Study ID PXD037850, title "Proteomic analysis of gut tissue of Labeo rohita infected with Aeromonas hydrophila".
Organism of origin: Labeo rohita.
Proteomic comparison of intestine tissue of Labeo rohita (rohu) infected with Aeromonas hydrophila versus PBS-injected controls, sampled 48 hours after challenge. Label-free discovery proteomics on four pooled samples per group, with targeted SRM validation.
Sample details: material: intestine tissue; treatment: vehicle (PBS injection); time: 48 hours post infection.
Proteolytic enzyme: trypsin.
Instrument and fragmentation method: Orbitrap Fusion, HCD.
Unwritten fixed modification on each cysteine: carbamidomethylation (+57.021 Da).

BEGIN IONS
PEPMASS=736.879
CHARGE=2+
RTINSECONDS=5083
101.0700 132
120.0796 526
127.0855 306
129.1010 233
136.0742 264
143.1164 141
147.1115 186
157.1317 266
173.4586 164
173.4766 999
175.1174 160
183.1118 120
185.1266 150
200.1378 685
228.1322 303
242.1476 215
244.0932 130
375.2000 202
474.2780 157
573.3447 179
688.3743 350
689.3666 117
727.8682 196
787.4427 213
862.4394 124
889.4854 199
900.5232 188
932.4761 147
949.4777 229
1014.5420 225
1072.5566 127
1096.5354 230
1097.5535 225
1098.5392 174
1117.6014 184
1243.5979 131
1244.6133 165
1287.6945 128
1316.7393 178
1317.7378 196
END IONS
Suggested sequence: QDNTNLVDVWLR
ID confidence: 99%
Modified residues: none
Elemental formula: C64H101N19O21
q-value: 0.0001
Protein match: Intestinal-type alkaline phosphatase (H4Q32_000059, A0ABQ8LHI9)
Observed mass: 1471.743 Da
Assignments:
- a1, 101.0700
- y1, 175.1174
- b2, 244.0932
- y3, 474.2780
- y4, 573.3447
- y5, 688.3743
- p-H2O 2+, 727.8682
- y6, 787.4427
- y7, 900.5232